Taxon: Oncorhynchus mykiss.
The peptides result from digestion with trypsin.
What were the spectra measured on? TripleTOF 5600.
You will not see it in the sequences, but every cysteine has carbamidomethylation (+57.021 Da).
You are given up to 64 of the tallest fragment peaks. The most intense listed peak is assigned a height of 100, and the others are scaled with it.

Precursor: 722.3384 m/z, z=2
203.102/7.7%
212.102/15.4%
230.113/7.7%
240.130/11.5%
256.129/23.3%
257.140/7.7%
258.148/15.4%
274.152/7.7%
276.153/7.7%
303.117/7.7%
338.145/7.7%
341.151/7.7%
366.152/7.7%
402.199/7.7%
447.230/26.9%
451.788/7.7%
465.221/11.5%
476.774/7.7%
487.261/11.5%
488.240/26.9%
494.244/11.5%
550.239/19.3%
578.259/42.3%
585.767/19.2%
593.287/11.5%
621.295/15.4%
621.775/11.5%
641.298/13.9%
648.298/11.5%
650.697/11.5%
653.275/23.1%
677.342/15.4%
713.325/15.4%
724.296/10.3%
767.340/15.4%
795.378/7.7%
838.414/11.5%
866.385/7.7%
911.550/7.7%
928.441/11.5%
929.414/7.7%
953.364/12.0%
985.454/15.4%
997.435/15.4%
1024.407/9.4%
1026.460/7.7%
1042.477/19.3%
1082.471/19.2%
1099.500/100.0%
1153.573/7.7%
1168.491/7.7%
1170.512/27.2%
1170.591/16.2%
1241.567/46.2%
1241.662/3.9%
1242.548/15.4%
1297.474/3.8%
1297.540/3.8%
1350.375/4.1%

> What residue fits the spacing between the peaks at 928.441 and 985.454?
The peaks are 57.013 apart, matching glycine (G) with residue mass 57.021.

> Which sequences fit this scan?
TTAAGGGGGHVMGNEK
Chance of being right: 0.99

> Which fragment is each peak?
203.102 = b2+; 256.129 = b3-H2O+; 258.148 = y2-H2O+; 276.153 = y2+; 402.199 = b5+; 578.259 = y5+; 585.767 = y13++; 621.295 = y14++; 677.342 = y6+; 713.325 = parent-H2O++; 767.340 = b10+; 928.441 = y9+; 985.454 = y10+; 997.435 = b12+; 1042.477 = y11+; 1082.471 = y12-NH3+; 1099.500 = y12+; 1170.512 = y13+; 1241.567 = y14+; 1297.540 = b15+

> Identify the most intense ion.
Ion: y12+. m/z: 1099.500. Corresponds to the last 12 residues (GGGGGHVMGNEK), charge 1+.

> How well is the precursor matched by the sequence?
Using the theoretical m/z of 722.3359, one obtains an error of +3.5 ppm.

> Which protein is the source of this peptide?
IF rod domain-containing protein (A0A8C7QN49), residues 190 to 205.